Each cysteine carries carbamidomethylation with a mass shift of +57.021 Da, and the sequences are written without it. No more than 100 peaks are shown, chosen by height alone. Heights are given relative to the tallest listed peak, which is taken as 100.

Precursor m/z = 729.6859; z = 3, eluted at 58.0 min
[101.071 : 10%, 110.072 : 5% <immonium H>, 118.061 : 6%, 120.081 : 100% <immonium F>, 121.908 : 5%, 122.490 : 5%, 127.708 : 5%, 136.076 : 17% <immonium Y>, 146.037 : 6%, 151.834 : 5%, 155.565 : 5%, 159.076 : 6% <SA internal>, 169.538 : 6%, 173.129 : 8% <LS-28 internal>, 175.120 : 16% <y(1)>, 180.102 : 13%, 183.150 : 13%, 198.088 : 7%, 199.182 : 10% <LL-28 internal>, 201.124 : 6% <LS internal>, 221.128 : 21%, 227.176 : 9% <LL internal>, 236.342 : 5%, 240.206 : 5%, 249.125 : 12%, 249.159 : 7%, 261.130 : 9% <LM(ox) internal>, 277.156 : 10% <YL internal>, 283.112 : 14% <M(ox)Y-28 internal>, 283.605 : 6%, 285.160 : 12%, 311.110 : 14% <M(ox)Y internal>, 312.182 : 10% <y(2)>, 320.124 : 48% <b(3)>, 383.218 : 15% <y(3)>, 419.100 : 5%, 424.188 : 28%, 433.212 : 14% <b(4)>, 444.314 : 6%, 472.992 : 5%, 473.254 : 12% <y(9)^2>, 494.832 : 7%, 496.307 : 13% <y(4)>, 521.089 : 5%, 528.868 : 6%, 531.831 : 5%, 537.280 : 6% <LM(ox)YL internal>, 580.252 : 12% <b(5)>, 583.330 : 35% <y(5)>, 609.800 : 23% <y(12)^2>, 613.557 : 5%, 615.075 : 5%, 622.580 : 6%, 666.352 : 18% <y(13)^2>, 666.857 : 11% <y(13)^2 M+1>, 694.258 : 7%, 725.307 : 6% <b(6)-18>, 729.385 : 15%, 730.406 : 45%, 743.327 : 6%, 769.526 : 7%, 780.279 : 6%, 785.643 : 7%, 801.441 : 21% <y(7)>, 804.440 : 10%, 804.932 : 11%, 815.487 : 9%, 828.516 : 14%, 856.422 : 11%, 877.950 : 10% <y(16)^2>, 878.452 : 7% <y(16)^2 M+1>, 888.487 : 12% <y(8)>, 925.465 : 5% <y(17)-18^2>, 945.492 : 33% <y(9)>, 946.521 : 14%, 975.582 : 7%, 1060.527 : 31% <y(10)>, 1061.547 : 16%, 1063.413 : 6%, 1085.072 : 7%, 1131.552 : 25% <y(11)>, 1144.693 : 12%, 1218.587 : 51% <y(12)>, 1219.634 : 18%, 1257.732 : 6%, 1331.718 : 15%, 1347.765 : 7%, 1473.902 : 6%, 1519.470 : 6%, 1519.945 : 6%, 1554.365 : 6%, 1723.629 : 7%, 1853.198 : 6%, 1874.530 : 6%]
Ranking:
#1 DGFLM(ox)YLLSADGSAFSLAHR, 99%
Calculated mass: 2186.0466 Da
Precursor error: -4.9 ppm
Bonds covered: 15 of 19
From protein: 1-phosphatidylinositol 4,5-bisphosphate phosphodiesterase delta-1 (PLCD1, P51178)
Organism: Homo sapiens
Observed mass: 2186.036 Da

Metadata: The sample was obtained from Homo sapiens. The proteins underwent trypsin digestion. Fragmentation: HCD.